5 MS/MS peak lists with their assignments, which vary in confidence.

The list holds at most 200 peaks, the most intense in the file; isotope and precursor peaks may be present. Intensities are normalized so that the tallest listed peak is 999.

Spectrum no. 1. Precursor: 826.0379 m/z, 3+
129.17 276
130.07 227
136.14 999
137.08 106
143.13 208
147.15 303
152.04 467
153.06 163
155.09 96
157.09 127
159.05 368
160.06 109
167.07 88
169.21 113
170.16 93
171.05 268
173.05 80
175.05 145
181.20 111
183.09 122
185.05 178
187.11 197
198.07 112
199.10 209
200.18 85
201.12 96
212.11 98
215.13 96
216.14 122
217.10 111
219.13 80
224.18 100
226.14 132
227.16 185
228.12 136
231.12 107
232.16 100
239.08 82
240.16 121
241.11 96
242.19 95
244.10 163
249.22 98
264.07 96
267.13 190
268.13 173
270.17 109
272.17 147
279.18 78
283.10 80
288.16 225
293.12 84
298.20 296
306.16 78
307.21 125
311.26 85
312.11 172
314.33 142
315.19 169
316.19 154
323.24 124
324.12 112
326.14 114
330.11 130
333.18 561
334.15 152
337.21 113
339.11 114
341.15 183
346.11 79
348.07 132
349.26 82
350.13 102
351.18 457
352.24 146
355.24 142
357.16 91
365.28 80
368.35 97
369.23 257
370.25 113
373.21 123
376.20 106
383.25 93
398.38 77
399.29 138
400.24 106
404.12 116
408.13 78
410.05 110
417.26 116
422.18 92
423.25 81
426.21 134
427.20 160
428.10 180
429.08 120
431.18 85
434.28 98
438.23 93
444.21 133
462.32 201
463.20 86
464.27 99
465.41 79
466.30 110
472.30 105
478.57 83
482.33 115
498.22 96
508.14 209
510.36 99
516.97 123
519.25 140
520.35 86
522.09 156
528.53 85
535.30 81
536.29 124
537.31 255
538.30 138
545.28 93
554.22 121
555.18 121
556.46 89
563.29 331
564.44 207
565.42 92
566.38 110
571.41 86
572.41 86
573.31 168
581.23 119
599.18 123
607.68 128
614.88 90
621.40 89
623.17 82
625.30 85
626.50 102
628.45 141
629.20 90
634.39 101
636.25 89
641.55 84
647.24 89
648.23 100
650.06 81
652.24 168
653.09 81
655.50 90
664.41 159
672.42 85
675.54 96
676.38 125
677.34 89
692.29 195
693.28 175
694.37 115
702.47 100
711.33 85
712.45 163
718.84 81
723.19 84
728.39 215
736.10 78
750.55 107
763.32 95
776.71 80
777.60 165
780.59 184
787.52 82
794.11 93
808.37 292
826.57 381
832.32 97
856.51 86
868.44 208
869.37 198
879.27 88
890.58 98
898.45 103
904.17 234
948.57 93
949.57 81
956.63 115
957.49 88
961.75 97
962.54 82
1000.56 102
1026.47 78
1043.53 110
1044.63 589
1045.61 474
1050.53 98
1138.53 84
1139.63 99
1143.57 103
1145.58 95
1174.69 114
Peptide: QSS[Phospho]TADAPEAQHEPGITITEWK
Confidence in the match: low, 60%
Lower-ranked matches: QSST[Phospho]ADAPEAQHEPGITITEWK (very low, 35%)
Positional isomers that this scan does not fully resolve.
Peaks accounted for for the first candidate:
y9 1044.63
y2 333.18
y9 13C 1045.61
immonium W 159.05
y4 563.29
y1 147.15
y16^2+ 904.17
y3 462.32
b12^2+ or b6-H2O 652.24
y5 676.38
b2 216.14
y21^2+ 1174.69
y7 890.58
y3 13C 463.20
b3-H2O 365.28
y9-H2O 1026.47

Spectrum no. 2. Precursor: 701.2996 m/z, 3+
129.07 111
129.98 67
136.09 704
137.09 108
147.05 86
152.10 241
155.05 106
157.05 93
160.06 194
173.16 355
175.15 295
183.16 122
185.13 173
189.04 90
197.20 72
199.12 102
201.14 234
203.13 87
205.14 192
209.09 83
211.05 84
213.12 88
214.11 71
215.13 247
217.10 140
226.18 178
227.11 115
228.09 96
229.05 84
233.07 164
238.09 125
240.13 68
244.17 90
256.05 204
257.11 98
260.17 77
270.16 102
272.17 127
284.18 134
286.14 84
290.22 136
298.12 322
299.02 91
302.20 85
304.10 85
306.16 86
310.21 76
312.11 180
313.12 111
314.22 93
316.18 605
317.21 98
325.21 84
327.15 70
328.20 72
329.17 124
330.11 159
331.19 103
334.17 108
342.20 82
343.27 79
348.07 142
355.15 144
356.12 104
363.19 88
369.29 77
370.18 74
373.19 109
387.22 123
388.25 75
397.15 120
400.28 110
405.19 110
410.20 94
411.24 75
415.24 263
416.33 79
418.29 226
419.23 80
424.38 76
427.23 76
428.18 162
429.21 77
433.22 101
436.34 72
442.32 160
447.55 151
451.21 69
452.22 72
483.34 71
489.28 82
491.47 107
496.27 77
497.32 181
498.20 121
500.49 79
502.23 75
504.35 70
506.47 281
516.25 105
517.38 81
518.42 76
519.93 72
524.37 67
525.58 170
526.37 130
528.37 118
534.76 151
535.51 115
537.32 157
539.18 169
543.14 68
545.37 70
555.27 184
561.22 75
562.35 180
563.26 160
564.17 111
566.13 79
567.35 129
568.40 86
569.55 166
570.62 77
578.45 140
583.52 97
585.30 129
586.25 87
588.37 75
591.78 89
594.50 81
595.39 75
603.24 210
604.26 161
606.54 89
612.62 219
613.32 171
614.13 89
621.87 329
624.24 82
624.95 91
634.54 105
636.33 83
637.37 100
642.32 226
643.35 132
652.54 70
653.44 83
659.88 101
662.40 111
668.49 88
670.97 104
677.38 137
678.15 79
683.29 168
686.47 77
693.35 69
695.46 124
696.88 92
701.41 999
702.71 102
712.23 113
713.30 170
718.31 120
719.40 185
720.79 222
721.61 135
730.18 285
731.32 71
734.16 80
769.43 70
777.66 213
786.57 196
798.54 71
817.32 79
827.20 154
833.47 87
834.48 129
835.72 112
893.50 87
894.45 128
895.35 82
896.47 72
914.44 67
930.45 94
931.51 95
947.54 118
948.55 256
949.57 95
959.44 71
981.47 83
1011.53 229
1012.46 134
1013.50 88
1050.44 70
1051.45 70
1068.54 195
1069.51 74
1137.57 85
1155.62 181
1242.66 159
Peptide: MTTVLSESSGPSNASHS[Phospho]SSR
Confidence in the match: medium, 65%
Lower-ranked matches: MTTVLSESSGPSNASHSSS[Phospho]R (very low, 20%); MTTVLSESSGPSNASHSS[Phospho]SR (very low, 10%)
Positional isomers that this scan does not fully resolve.
Peaks accounted for for the first candidate:
b3-H2O 316.18
y13-H3PO4^2+ 621.87
y1 175.15
b2-H2O 215.13
y4-H3PO4 418.29
y6-H3PO4 642.32
y5-H3PO4 or y10^2+ 555.27
y7-H3PO4 713.30
b2 233.07
b3 334.17
y4 516.25
y13^2+ 670.97
b4 433.22
y4-H3PO4 13C 419.23
y9-H3PO4 914.44

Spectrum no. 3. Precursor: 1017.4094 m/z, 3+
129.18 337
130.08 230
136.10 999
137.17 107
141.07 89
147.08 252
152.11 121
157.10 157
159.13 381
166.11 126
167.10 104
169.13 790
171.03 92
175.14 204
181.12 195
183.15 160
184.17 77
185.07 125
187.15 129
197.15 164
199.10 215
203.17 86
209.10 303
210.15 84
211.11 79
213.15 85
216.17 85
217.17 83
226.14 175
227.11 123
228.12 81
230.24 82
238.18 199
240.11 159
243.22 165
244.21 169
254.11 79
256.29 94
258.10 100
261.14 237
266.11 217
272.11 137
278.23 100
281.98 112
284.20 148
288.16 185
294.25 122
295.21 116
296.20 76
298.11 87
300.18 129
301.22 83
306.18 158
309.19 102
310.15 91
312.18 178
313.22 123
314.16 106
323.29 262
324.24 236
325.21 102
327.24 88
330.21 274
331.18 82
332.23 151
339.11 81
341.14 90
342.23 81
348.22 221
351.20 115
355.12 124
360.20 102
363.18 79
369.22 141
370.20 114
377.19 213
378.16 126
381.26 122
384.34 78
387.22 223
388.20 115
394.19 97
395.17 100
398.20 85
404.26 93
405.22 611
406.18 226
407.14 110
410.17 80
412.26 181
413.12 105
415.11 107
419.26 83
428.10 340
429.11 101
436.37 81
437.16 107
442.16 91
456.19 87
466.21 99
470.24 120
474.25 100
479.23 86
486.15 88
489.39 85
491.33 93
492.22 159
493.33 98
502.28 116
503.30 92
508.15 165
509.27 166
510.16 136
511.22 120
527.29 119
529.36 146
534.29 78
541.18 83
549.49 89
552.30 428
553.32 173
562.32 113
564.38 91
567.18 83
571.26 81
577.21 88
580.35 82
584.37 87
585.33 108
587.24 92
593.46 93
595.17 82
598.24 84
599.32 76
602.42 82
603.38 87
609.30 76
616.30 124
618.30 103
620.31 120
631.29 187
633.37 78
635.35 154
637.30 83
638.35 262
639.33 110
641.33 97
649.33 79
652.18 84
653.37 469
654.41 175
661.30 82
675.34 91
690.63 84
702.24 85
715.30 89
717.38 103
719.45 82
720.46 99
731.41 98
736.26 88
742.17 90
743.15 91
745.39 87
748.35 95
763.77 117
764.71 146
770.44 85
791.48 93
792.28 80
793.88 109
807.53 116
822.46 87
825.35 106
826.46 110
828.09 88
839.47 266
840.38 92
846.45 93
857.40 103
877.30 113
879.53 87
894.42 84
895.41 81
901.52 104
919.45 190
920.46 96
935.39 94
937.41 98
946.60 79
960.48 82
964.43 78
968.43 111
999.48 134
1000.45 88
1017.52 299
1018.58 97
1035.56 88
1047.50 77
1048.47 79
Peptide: no confident match

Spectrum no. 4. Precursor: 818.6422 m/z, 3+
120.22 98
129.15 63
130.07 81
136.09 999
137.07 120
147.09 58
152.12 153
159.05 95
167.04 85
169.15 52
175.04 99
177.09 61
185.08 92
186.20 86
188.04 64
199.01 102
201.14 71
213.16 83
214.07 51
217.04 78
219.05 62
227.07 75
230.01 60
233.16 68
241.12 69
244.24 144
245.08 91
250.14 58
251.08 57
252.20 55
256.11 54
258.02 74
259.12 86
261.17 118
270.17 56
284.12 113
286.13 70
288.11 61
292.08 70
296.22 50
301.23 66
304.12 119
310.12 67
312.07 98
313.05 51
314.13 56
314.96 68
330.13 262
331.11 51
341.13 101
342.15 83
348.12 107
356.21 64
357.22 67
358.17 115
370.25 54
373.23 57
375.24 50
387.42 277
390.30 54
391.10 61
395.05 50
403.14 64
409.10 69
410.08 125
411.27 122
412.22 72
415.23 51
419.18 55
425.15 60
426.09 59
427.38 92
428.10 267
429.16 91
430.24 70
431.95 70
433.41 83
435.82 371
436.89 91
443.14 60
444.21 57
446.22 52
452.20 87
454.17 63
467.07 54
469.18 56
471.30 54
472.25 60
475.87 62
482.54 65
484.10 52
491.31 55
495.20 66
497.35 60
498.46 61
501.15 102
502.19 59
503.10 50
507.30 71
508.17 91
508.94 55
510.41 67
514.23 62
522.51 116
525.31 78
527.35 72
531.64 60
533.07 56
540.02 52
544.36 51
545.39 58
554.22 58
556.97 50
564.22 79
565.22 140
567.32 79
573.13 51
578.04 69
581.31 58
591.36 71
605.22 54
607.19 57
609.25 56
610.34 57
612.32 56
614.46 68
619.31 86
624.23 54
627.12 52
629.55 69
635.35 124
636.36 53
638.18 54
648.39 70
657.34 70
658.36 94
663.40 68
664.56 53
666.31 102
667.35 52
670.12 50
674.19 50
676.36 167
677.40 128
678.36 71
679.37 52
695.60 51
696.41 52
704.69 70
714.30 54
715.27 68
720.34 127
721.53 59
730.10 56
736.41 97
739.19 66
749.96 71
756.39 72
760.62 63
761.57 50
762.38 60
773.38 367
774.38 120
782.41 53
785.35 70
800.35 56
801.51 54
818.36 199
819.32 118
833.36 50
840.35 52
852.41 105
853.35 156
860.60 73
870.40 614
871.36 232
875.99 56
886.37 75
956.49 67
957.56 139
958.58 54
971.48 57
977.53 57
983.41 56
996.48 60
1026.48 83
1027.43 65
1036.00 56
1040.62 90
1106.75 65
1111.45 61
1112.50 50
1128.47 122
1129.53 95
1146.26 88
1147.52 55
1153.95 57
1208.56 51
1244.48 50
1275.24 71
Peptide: YAGLDDT[Phospho]DS[Phospho]EDELPPGWEER
Confidence in the match: medium, 80%
Lower-ranked matches: Y[Phospho]AGLDDTDS[Phospho]EDELPPGWEER (very low, 10%); Y[Phospho]AGLDDT[Phospho]DSEDELPPGWEER (very low, 5%)
Positional isomers that this scan does not fully resolve.
Peaks accounted for for the first candidate:
immonium Y 136.09
y7 870.40
y7^2+ 435.82
y6 773.38
y6^2+ 387.42
y7 13C 871.36
y5 676.36
b10-H3PO4^2+ 565.22
b6 635.35
y6 13C 774.38
y2 304.12
y7-H2O 852.41
y1 175.04
b12^2+ 736.41
immonium W 159.05
y5-H2O 658.36
y19^2+ 1146.26
y4 619.31
b3 292.08
b6 13C 636.36
b8-H3PO4 833.36

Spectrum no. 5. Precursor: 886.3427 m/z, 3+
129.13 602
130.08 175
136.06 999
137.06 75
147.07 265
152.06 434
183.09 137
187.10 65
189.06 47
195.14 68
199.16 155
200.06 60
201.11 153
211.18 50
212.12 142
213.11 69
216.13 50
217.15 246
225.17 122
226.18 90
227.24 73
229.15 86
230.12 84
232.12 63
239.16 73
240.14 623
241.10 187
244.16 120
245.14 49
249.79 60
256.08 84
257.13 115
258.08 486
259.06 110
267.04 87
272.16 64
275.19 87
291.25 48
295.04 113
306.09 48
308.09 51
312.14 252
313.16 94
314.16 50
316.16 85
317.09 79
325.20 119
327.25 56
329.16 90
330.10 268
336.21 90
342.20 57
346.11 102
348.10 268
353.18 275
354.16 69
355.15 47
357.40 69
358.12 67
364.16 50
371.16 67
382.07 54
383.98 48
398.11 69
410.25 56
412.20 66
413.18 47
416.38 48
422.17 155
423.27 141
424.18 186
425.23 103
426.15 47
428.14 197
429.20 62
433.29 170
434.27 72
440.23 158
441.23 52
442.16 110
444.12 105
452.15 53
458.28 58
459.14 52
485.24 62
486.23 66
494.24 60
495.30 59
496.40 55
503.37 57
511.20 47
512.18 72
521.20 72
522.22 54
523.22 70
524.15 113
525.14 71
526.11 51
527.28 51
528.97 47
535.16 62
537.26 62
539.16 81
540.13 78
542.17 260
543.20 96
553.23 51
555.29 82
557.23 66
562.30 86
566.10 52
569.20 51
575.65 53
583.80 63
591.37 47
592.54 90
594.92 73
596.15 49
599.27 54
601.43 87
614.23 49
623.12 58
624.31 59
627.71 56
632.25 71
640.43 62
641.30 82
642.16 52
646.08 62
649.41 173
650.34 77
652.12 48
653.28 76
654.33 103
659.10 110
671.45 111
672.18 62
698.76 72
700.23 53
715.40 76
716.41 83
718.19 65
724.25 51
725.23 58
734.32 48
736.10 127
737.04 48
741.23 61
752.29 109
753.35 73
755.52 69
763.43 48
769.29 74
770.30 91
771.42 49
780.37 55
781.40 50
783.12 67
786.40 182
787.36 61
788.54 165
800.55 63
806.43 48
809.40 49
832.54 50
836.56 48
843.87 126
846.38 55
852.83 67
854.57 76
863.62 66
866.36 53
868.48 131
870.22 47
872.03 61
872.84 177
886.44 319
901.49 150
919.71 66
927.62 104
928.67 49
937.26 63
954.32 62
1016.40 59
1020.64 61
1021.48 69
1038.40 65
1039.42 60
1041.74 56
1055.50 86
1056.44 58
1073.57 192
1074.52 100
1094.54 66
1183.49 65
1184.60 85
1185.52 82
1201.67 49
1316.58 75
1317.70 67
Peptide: unidentified

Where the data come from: The sample is from Mus musculus. Acquisition instrument: Orbitrap Fusion Lumos. Fragment masses are of low resolution, good to about 0.5 m/z.